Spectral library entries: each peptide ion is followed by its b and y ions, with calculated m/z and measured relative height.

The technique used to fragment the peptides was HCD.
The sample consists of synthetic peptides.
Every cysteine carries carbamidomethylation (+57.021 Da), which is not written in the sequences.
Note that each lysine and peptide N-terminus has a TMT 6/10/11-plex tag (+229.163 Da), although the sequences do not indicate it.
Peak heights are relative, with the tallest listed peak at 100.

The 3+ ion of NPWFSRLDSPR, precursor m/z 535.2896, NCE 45
344.213 : 100 [b1]
359.204 : 66 [y3]
175.119 : 46 [y1]
623.333 : 22 [b8++]
441.266 : 19 [b2]
627.345 : 19 [b3]
272.172 : 15 [y2]
587.315 : 15 [y5]
474.231 : 10 [y4]
630.828 : 8 [y10++]
774.414 : 6 [b4]
509.277 : 5 [b6++]
861.446 : 3 [b5]
415.728 : 2 [y7++]
489.262 : 2 [y8++]
666.849 : 2 [b9++]
977.516 : 1 [y8]
1245.658 : 1 [b8]

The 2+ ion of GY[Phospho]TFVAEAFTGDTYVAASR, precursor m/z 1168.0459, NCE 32
767.405 : 100 [y7]
877.406 : 62 [b5]
1458.686 : 46 [y14]
1077.486 : 44 [b7]
778.337 : 38 [b4]
948.443 : 38 [b6]
1258.606 : 33 [y12]
1148.523 : 30 [b8]
1568.687 : 29 [b12]
404.225 : 28 [y4]
175.119 : 26 [y1]
939.453 : 26 [y9]
1040.501 : 26 [y10]
1187.569 : 26 [y11]
530.221 : 21 [b2]
1387.649 : 20 [y13]
287.192 : 17 [b1]
631.269 : 17 [b3]
1295.591 : 17 [b9]
333.188 : 14 [y3]
1557.754 : 14 [y15]
262.151 : 12 [y2]
503.294 : 9 [y5]
666.357 : 9 [y6]
1805.870 : 9 [y17]
1704.823 : 8 [y16]
882.432 : 7 [y8]

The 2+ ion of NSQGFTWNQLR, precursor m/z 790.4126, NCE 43
175.119 : 100 [y1]
344.213 : 69 [b1]
616.325 : 62 [b4]
763.394 : 50 [b5]
864.441 : 43 [b6]
431.245 : 40 [b2]
559.304 : 35 [b3]
575.294 : 23 [y9++]
288.203 : 20 [y2]
416.262 : 15 [y3]
1021.521 : 15 [y8]
530.305 : 13 [y4]
716.384 : 12 [y5]
817.432 : 10 [y6]
1236.612 : 10 [y10]
1164.564 : 8 [b8]
1050.521 : 4 [b7]
1149.580 : 4 [y9]
964.500 : 3 [y7]

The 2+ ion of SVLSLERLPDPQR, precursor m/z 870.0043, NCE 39
400.230 : 100 [y3]
175.119 : 25 [y1]
1339.778 : 15 [b10]
670.393 : 13 [b10++]
317.202 : 8 [b1]
616.387 : 8 [b4]
416.271 : 7 [b2]
529.355 : 7 [b3]
858.513 : 4 [b6]
729.471 : 3 [b5]
303.178 : 2 [y2]
507.811 : 2 [b7++]
1014.615 : 2 [b7]
725.394 : 1 [y6]

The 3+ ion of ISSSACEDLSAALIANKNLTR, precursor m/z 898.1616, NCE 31
807.499 : 100 [y13++]
1079.488 : 100 [b8]
1175.615 : 100 [y20++]
343.254 : 50 [b1]
1045.632 : 50 [y7]

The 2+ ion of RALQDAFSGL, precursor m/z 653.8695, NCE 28
407.243 : 100 [b5++]
559.811 : 53 [b8++]
588.322 : 48 [b9++]
516.295 : 42 [b7++]
442.761 : 18 [b6++]
276.155 : 14 [y3]
1031.583 : 11 [b7]
189.123 : 9 [y2]
813.478 : 7 [b5]
132.102 : 6 [y1]
884.515 : 6 [b6]
423.224 : 5 [y4]
698.451 : 5 [b4]
386.271 : 3 [b1]
494.261 : 3 [y5]
570.393 : 3 [b3]
1118.616 : 3 [b8]
1175.637 : 2 [b9]
457.308 : 1 [b2]

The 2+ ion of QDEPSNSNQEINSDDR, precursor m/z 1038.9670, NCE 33
473.256 : 100 [b2]
602.298 : 80 [b3]
290.146 : 73 [y2]
175.119 : 47 [y1]
358.229 : 27 [b1]
1475.636 : 20 [y13]
606.248 : 13 [y5]
719.332 : 13 [y6]
900.426 : 13 [b6]
1358.602 : 13 [b10]
1604.678 : 7 [y14]

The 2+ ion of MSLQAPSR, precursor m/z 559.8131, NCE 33
175.119 : 100 [y1]
361.211 : 66 [b1]
760.422 : 65 [b5]
689.385 : 44 [b4]
359.204 : 35 [y3]
758.416 : 35 [y7]
448.243 : 27 [b2]
561.327 : 26 [b3]
430.241 : 23 [y4]
944.507 : 15 [b7]
558.299 : 13 [y5]
671.383 : 10 [y6]
262.151 : 3 [y2]

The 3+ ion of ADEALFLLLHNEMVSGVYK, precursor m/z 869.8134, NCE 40
876.466 : 100 [b6]
729.398 : 91 [b5]
989.551 : 64 [b7]
616.314 : 44 [b4]
782.461 : 38 [y5]
539.339 : 34 [y2]
1102.635 : 33 [b8]
376.276 : 30 [y1]
695.429 : 20 [y4]
416.234 : 17 [b2]
545.277 : 17 [b3]
881.529 : 16 [y6]
1215.719 : 11 [b9]
1012.570 : 10 [y7]
1255.655 : 8 [y9]
638.407 : 7 [y3]
733.914 : 7 [b11++]
798.435 : 7 [b12++]
1141.612 : 7 [y8]
301.207 : 5 [b1]
676.892 : 5 [b10++]
1392.714 : 3 [y10]
696.861 : 2 [y10++]
863.955 : 2 [b13++]

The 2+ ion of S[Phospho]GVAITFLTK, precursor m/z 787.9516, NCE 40
376.276 : 100 [y1]
477.323 : 86 [y2]
838.524 : 64 [y5]
590.407 : 53 [y3]
553.258 : 31 [b3]
624.296 : 30 [b4]
397.169 : 29 [b1]
1022.645 : 25 [y7]
951.608 : 23 [y6]
1178.735 : 10 [y9]
454.190 : 7 [b2]
1121.713 : 2 [y8]

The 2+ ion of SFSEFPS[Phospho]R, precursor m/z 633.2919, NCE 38
680.345 : 100 [b4]
317.202 : 40 [b1]
827.414 : 34 [b5]
175.119 : 24 [y1]
551.303 : 24 [b3]
464.271 : 17 [b2]

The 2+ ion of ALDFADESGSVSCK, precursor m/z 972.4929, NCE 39
529.318 : 100 [b3]
301.207 : 50 [b1]
623.338 : 43 [y3]
862.451 : 37 [b6]
376.276 : 26 [y1]
414.291 : 24 [b2]
676.387 : 21 [b4]
1082.535 : 21 [y8]
536.306 : 18 [y2]
953.492 : 15 [y7]
722.407 : 12 [y4]
747.424 : 12 [b5]
866.460 : 12 [y6]
1222.579 : 12 [b10]
1415.667 : 12 [y11]
1197.562 : 11 [y9]
991.493 : 10 [b7]
809.439 : 8 [y5]
1268.599 : 7 [y10]
1078.525 : 6 [b8]
1135.547 : 5 [b9]
1321.647 : 4 [b11]
1408.679 : 3 [b12]
1530.694 : 3 [y12]
1643.778 : 2 [y13]

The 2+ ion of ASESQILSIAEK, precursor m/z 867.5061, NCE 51
301.207 : 100 [b1]
517.282 : 96 [b3]
732.373 : 83 [b5]
604.314 : 76 [b4]
388.239 : 65 [b2]
376.276 : 35 [y1]
845.457 : 16 [b6]
505.318 : 11 [y2]
958.541 : 5 [b7]
689.440 : 3 [y4]
776.472 : 3 [y5]
1045.573 : 2 [b8]

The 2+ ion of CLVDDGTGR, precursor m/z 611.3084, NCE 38
390.210 : 100 [y4]
505.237 : 39 [y5]
832.416 : 35 [y8]
717.380 : 27 [b4]
175.119 : 21 [y1]
503.285 : 17 [b2]
602.353 : 13 [b3]
719.332 : 6 [y7]
889.429 : 6 [b6]
232.140 : 4 [y2]
620.263 : 4 [y6]
990.476 : 3 [b7]
1047.498 : 3 [b8]